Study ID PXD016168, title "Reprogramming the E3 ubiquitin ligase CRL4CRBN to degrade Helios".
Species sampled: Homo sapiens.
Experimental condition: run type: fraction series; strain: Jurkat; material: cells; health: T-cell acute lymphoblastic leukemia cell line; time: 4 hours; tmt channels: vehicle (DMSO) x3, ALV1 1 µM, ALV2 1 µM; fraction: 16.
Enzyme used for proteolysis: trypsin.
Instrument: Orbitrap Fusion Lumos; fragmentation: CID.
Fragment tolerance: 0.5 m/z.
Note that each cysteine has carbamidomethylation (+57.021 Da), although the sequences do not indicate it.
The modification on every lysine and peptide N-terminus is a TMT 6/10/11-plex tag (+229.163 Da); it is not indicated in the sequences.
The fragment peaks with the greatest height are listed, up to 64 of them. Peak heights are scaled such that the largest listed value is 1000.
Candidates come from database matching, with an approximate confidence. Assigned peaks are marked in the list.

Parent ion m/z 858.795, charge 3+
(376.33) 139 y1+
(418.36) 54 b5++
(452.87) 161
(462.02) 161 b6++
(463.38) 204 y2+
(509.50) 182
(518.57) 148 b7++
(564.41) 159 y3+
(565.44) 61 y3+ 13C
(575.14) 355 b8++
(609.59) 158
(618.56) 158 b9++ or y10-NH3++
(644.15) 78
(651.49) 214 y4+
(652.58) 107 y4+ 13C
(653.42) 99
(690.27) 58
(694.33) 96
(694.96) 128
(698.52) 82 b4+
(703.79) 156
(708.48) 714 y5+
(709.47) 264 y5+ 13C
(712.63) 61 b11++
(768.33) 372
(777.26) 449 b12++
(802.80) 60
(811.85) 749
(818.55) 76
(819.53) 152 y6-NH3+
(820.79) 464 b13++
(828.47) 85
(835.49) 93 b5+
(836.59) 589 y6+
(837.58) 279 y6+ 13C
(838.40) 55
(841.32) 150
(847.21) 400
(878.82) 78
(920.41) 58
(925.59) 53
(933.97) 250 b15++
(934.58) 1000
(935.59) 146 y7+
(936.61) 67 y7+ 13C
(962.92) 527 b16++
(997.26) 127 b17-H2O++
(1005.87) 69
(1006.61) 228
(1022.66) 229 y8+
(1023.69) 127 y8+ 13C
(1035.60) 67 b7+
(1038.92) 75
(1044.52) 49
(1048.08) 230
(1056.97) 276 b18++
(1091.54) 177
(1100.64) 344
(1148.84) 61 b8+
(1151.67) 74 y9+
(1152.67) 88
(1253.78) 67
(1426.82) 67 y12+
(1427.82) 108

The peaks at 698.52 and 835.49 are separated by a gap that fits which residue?
The gap comes to 136.97. The residue that fits is histidine (H), residue mass 137.06.

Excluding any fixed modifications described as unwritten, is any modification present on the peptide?
No.

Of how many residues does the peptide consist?
The peptide has 20 residues.

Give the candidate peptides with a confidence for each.
EEPLHSIISSTESVQGSTSK
P(correct): 0.99
Close rivals: nothing close

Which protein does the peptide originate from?
Heat shock protein 75 kDa, mitochondrial (TRAP1, Q12931), residues 68 to 87.